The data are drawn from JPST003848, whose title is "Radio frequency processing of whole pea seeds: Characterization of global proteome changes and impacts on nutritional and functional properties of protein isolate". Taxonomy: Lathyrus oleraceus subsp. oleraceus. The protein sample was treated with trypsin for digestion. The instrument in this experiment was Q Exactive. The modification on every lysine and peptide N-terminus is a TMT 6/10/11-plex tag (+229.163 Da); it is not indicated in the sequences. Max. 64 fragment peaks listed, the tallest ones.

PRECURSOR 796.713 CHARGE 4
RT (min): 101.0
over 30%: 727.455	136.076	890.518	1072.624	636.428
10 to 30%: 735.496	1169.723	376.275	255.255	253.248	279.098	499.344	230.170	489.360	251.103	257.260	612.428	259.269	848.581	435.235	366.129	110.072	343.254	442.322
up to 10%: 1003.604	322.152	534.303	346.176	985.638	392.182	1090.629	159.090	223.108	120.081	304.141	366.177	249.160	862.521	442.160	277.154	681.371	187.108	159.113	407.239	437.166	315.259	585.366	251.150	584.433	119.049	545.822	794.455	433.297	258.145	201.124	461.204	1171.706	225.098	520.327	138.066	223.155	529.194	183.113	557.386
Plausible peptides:
1. LVGIDYLSVASYDYLIPSHLVFLK	99%
Mods: only the fixed ones
Elemental formula: C148[13C]8H241N29[15N]2O39
Bonds covered: 16 of 23
Protein: Cyclase-like protein 2 (KIW84_065898, A0A9D4WFZ1)
Location: 186-209
Taxon: Pisum sativum
Observed mass: 3182.823 Da
Peak labels: 376.275 (y1+), 489.360 (y2+), 636.428 (y3+), 735.496 (y4+), 848.581 (y5+), 985.638 (y6+), 1169.723 (y8+), 585.366 (y8++), 520.327 (y11+++), 343.254 (b1+), 442.322 (b2+), 499.344 (b3+), 612.428 (b4+), 727.455 (b5+), 890.518 (b6+), 1003.604 (b7+), 1090.629 (b8+), 1072.624 (b8-H2O+), 315.259 (a1+), 584.433 (a4+), 862.521 (a6+), 159.113 (int. SV-CO), 183.113 (int. LS-H2O), 187.108 (int. SV), 201.124 (int. LS), 223.108 (int. SY-CO), 223.155 (int. HL-CO), 225.098 (int. SH), 249.160 (int. YL-CO), 251.103 (int. SY), 251.150 (int. HL), 258.145 (int. SVA), 277.154 (int. YL), 279.098 (int. DY), 304.141 (int. PSH-H2O), 322.152 (int. PSH), 366.129 (int. SYD), 392.182 (int. IDY), 435.235 (int. IPSH), 437.166 (int. ASYD), 442.160 (int. YDY), 529.194 (int. SYDY), 534.303 (int. PSHLV), 681.371 (int. PSHLVF), 110.072 (H immonium), 120.081 (F immonium), 136.076 (Y immonium), 230.170 (tag ion)